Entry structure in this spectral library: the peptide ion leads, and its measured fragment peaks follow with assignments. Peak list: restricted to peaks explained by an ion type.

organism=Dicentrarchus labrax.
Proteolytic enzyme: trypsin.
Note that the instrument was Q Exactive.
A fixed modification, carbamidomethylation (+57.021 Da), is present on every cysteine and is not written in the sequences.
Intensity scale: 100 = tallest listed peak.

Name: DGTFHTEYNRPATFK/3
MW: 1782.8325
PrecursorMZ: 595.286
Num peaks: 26
129.102 100 y1-H2O
130.087 50 y1-NH3
136.076 14 imm Y
147.113 47 y1
173.056 10 b2
246.108 9 a3
256.093 19 b3-H2O
274.103 24 b3
294.181 19 y2
386.182 8 internal TFH
395.228 6 y3
504.251 7 y12^3+
558.232 10 b5
563.320 9 y5
613.813 32 y10^2+
673.336 16 y11-H2O^2+
682.342 28 y11^2+
736.830 7 b13-H2O^2+
737.332 10 b13-H2O^2+ isotope
745.837 7 b13^2+
746.338 9 b13^2+ isotope
755.873 8 y12^2+
819.373 6 b14^2+
996.528 6 y8
1125.569 12 y9
1226.617 16 y10
Confidence: 99%

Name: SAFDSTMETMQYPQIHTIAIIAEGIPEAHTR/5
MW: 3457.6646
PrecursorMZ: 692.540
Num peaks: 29
258.108 11 internal AEG
260.106 4 internal MQ
261.090 4 internal ME
261.123 2 internal YP
263.103 6 internal FD
306.145 3 b3
314.168 2 internal IAE
355.682 19 y6^2+
361.155 5 internal TMQ
371.192 3 internal IAEG
413.226 3 y3
421.172 4 b4
484.262 12 y4
591.242 3 b6-H2O
609.250 2 b6
613.305 7 y5
710.357 100 y6
722.278 2 b7-H2O
740.291 2 b7
823.439 4 y7
869.335 4 b8
880.461 17 y8
952.368 4 b9-H2O
970.384 3 b9
1009.505 8 y9
1080.545 12 y10
1083.419 2 b10-H2O
1115.600 2 y20^2+
1193.623 5 y11
Confidence: 99%

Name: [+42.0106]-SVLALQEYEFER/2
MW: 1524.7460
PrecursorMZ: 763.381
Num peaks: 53
112.087 2 imm R-NH3
120.081 16 imm F
136.076 7 imm Y
157.134 7 internal LA-CO
158.092 2 y1-NH3
175.119 22 y1
185.129 8 internal LA
185.165 2 internal VL-CO
201.124 2 a2
211.108 58 b2-H2O
213.160 4 internal VL
229.119 49 b2
240.098 1 internal QE-H2O
242.150 6 internal LQ
249.123 2 internal EF-CO
258.108 5 internal QE
265.118 1 internal EY-CO
277.119 4 internal EF
284.197 4 internal VLA
287.135 2 y2-NH3
293.113 4 internal EY
298.212 2 internal LAL
304.162 6 y2
313.187 3 internal ALQ
314.208 17 a3
324.192 3 b3-H2O
342.203 100 b3
371.193 3 internal LQE
413.240 58 b4
421.173 1 internal QEY
434.204 3 y3-NH3
442.233 1 internal ALQE
451.231 18 y3
491.718 2 y7-H2O^2+
526.324 6 b5
550.214 1 internal QEYE
562.262 2 y4-H2O
563.246 1 y4-NH3
580.273 12 y4
726.310 1 y5-NH3
743.336 34 y5
783.425 4 b7
854.367 6 y6-H2O
872.379 36 y6
982.427 7 y7-H2O
983.414 15 y7-NH3
1000.438 46 y7
1096.503 1 y8-NH3
1113.522 46 y8
1166.539 1 y9-H2O
1167.540 4 y9-NH3
1184.560 42 y9
1297.644 6 y10
Confidence: 99%

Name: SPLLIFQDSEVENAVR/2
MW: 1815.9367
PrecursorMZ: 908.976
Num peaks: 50
157.097 13 a2
175.119 10 y1
183.149 8 internal PL-CO
185.092 18 b2
199.180 7 internal LL-CO
211.144 11 internal PL
227.175 8 internal LL
233.165 1 internal IF-CO
244.093 2 internal QD
257.160 2 y2-NH3
261.159 1 internal IF
270.181 2 a3
274.187 3 y2
276.134 3 internal FQ
280.165 16 b3-H2O
298.176 75 b3
324.228 15 internal PLL
345.224 3 y3
383.265 22 a4
391.162 2 internal FQD
393.249 10 b4-H2O
411.260 57 b4
437.313 4 internal PLLI
442.239 2 y4-NH3
459.267 11 y4
496.349 11 a5
506.333 4 b5-H2O
524.344 19 b5
588.310 7 y5
643.416 1 a6
647.310 2 y11^2+
653.396 2 b6-H2O
671.410 4 b6
687.378 9 y6
816.423 5 y7
903.452 29 y8
914.497 1 b8
1000.469 1 y9-H2O
1001.456 1 y9-NH3
1018.478 29 y9
1128.525 4 y10-H2O
1129.513 11 y10-NH3
1146.538 36 y10
1275.593 2 y11-H2O
1276.586 4 y11-NH3
1293.606 100 y11
1388.672 2 y12-H2O
1406.690 46 y12
1519.775 13 y13
1632.862 2 y14
Confidence: 99%

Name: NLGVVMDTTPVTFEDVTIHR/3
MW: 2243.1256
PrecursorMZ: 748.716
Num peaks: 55
157.097 7 internal GV
169.133 12 internal PV-CO
171.113 3 internal LG
175.119 14 y1
183.113 16 internal VT-H2O
197.129 7 internal PV
199.071 2 internal DT-H2O
200.139 62 a2
201.123 2 internal VT
203.121 8 internal VM-CO
211.108 20 b2-NH3
217.082 4 internal DT
221.128 5 internal TF-CO
228.134 84 b2
231.116 6 internal VM
247.074 6 internal MD
249.124 4 internal TF
256.165 9 internal GVV
268.129 9 b3-NH3
270.181 3 internal LGV
280.165 6 internal TPV-H2O
285.156 57 b3
298.176 10 internal TPV
312.177 13 y2
330.111 8 internal MDT-H2O
346.143 9 internal VMD
348.122 5 internal MDT
356.229 8 a4
367.197 4 b4-NH3
384.224 16 b4
425.263 6 y3
447.190 2 internal VMDT
449.170 3 internal MDTT
466.267 2 b5-NH3
483.293 3 b5
526.310 16 y4
559.287 3 y9^2+
625.378 20 y5
657.345 14 y11^2+
689.313 2 internal PVTFED
698.865 2 y12-H2O^2+
707.870 3 y12^2+
740.405 16 y6
869.448 18 y7
913.447 2 b9-H2O
1016.516 24 y8
1100.546 3 y9-NH3
1117.563 45 y9
1216.634 9 y10
1295.678 5 y11-H2O
1313.686 100 y11
1414.735 10 y12
1515.778 8 y13
1630.810 7 y14
1761.847 3 y15
Confidence: 99%

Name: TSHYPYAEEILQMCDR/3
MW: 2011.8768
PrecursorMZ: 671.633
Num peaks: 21
158.093 7 y1-NH3
175.119 72 y1
290.147 9 y2
326.146 19 b3
332.161 9 internal PYA
450.176 22 y3
461.205 13 internal PYAE
489.209 27 b4
564.189 9 y4-NH3
581.217 68 y4
590.247 10 internal PYAEE
691.264 8 y5-H2O
692.248 22 y5-NH3
709.275 76 y5
749.326 10 b6
820.358 12 b7
822.358 100 y6
935.442 24 y7
949.403 28 b8
1078.445 51 b9
1191.533 17 b10
Confidence: 99%